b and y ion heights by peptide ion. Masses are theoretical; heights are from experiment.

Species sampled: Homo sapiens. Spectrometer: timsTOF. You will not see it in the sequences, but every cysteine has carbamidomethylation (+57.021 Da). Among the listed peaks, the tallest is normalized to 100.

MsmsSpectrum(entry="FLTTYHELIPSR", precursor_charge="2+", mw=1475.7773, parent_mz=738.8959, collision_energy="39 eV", mass_to_charge=np.array([359.204,585.372,714.414,851.473,1005.504]), i=np.array([61,34,100,48,24]), assignment=["y3","y5","y6","y7","b8"])

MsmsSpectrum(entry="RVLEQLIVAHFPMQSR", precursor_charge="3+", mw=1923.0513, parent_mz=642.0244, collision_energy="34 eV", mass_to_charge=np.array([309.655,370.227,521.250,580.351,618.303,626.362,713.885,739.446,765.371,852.530,902.430,973.467,1022.636]), i=np.array([100,85,66,72,62,49,68,19,14,30,41,33,44]), assignment=["y5(2+)","b6(2+)","y4","b10(2+)","y5","b5","y12(2+)","b6","y6","b7","y7","y8","b9"])

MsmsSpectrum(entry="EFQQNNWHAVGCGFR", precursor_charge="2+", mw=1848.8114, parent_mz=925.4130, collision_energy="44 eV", mass_to_charge=np.array([277.118,379.209,533.235,539.240,596.261,647.278,695.329,761.321,766.366,903.425,947.401,1084.459,1089.505,1155.497,1203.548,1311.587,1317.591]), i=np.array([32,41,29,36,100,29,50,39,42,53,14,26,29,30,60,5,39]), assignment=["b2","y3","b4","y4","y5","b5","y6","b6","y7","y8","b7","b8","y9","b9","y10","b11","y11"])

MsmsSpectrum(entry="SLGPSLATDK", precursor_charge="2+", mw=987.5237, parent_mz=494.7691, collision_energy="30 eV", mass_to_charge=np.array([262.140,363.187,434.225,547.309,634.341,731.393,788.415,901.499]), i=np.array([27,36,25,34,85,100,51,17]), assignment=["y2","y3","y4","y5","y6","y7","y8","y9"])

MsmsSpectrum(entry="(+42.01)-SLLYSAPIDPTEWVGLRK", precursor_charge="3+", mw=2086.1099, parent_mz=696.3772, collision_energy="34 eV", mass_to_charge=np.array([444.259,543.309,600.822,657.364,774.403,887.487,887.510]), i=np.array([51,64,96,62,100,31,18]), assignment=["y7(2+)","y9(2+)","y10(2+)","y11(2+)","b7","b8","y7"])

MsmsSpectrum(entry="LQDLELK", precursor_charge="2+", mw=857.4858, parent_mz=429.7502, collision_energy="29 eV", mass_to_charge=np.array([242.150,260.197,357.177,470.261,502.324,617.350,745.409]), i=np.array([50,55,100,47,48,99,47]), assignment=["b2","y2","b3","b4","y4","y5","y6"])

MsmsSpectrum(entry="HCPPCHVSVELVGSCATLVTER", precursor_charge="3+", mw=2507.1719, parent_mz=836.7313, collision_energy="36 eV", mass_to_charge=np.array([298.097,395.150,405.209,444.684,504.278,596.803,602.255,617.362,652.233,653.345,658.797,708.332,718.409,736.842,780.358,789.292,789.446,860.374,860.451,888.360,928.980,949.477,975.392,1002.958,1036.509,1093.531,1103.016,1106.048,1192.599,1305.683,1434.726,1620.826]), i=np.array([27,6,49,48,57,44,100,33,84,26,65,68,50,63,67,29,46,45,24,32,47,30,34,24,21,32,41,51,11,10,18,5]), assignment=["b2","b3","y3","b7(2+)","y4","y11(2+)","b10(2+)","y5","b5","y12(2+)","b11(2+)","b12(2+)","y6","b13(2+)","b14(2+)","b6","y7","b15(2+)","y16(2+)","b7","y17(2+)","y8","b8","b18(2+)","y9","y10","b20(2+)","y20(2+)","y11","y12","y13","y15"])